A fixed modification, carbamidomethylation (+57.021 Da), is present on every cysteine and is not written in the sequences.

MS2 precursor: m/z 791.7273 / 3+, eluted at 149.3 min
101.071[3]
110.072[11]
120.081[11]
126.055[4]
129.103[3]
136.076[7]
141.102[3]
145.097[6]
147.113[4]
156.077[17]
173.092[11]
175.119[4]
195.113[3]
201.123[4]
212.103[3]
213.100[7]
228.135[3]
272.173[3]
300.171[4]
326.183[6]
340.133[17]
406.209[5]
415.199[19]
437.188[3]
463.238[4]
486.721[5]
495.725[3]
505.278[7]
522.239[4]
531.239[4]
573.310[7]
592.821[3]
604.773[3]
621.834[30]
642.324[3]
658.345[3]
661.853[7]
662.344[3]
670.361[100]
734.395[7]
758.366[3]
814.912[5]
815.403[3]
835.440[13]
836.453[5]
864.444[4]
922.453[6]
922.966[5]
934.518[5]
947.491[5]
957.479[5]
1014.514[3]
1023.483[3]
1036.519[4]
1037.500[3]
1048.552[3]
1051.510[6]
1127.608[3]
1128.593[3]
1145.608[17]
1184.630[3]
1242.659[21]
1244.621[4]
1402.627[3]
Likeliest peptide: TAVGMGEVILSACHPDCITTIK 0.90
Modifications: only the fixed ones | Calculated mass: 2372.1538 Da | Cleavages seen: 8 of 21 | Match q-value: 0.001 | Peptide ends: one end was not made by the enzyme
Peaks accounted for: y1 (147.113) | y8 (947.491) | y13²⁺ (758.366) | y14²⁺ (814.912) | y15²⁺ (864.444) | y17²⁺ (957.479) | y19²⁺ (1051.510) | b2 (173.092) | y1-H2O (129.103) | a2 (145.097) | imm(H) (110.072)

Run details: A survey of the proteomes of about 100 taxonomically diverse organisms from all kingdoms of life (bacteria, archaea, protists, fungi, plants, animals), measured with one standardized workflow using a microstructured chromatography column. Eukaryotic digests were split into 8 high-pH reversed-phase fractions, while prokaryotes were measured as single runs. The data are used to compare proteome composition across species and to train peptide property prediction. Sample conditions: organism: Gallus gallus; fraction: high-pH fraction 7. The sample was digested using trypsin. Which instrument and fragmentation? Q Exactive and HCD.